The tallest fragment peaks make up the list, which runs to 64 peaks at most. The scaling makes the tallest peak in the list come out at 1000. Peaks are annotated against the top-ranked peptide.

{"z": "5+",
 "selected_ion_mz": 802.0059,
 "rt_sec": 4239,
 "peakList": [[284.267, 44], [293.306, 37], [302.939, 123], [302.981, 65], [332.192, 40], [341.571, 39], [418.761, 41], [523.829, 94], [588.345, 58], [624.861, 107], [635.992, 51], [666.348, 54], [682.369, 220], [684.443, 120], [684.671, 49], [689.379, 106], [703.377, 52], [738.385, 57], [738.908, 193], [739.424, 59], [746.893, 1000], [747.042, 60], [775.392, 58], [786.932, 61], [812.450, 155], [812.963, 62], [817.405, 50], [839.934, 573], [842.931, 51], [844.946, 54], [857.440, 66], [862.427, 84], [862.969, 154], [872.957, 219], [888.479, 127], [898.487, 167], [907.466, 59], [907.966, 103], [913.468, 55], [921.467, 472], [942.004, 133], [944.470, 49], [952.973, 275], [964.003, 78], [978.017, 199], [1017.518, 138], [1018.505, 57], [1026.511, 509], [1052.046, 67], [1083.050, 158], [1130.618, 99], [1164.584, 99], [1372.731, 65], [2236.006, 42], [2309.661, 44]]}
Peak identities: y3 at 332.192, b7(2+) at 418.761, b9(2+) at 523.829, y6 at 588.345, b11(2+) at 624.861, y19(3+) at 684.671, b12(2+) at 689.379, y7 at 703.377, b13-NH3(2+) at 738.385, b13(2+) at 746.893, y15(2+) at 786.932, b14(2+) at 839.934, y17(2+) at 872.957, y9 at 888.479, b15(2+) at 921.467, y18-NH3(2+) at 944.470, y18(2+) at 952.973, b16(2+) at 978.017, y10 at 1017.518, y19(2+) at 1026.511, y20(2+) at 1083.050, y11 at 1130.618, y21(2+) at 1164.584, y13 at 1372.731
Suggested sequence: RRPVVVEPISDEDWYLFC[+57.0215]GDTVEILEGKDAGKQGK
Confidence in the match: 0.99
Could also be: none close
Modifications: carbamidomethylation on C18; Molecular formula: C177H277N47O57S; Error: -0.3 ppm; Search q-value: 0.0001; Source protein: Large ribosomal subunit protein uL24m (MRPL24, Q96A35); Position in protein: 41-75; Species: Homo sapiens; Measured neutral mass: 4004.993 Da; Order not shown by the fragments: R1-E7, P8-I9, S10-D11, G19-D20, T21-V22, E23-I24, G27-K28, A30-K32, Q33-K35

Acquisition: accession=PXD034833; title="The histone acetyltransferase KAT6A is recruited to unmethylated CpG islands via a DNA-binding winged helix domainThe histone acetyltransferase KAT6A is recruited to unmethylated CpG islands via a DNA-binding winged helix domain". Sampled organism(s): Homo sapiens. The protease used was trypsin. MS2 spectra: HCD, acquired on Q Exactive HF.